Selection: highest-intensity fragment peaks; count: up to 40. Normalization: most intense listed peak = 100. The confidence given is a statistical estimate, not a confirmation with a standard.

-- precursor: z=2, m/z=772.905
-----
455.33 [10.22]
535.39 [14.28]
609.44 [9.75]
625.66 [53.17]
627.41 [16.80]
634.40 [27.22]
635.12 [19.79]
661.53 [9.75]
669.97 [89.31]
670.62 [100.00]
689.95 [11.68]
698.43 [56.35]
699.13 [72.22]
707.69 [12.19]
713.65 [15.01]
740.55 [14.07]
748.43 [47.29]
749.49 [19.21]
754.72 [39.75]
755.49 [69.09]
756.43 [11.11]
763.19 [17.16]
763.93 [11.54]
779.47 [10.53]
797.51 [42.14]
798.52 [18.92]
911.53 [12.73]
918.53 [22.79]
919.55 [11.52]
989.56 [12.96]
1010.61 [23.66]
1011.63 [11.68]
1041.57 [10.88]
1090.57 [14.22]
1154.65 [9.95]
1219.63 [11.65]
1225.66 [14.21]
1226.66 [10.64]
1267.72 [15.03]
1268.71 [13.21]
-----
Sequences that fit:
  VIIAEDVDGEALSTL - 0.70
Precursor neutral mass: 1543.795 Da
Fragment annotation: b(7) at 740.55, p-H2O²⁺ at 763.93, b(10) at 1041.57, y(12) at 1219.63, b(12) at 1225.66, b(12)+i at 1226.66

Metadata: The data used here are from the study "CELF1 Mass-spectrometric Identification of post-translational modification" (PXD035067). The biological material was derived from Homo sapiens. Experimental condition: strain: MCF-10A; material: cells, GFP-CELF1 immunoprecipitate gel band; genotype: overexpression of GFP-tagged wild-type CELF1; extract: chymotrypsin digest. Proteolysis: chymotrypsin. Mass spectrometer Orbitrap Fusion Lumos, fragmentation CID. Fragment tolerance: 0.5 m/z.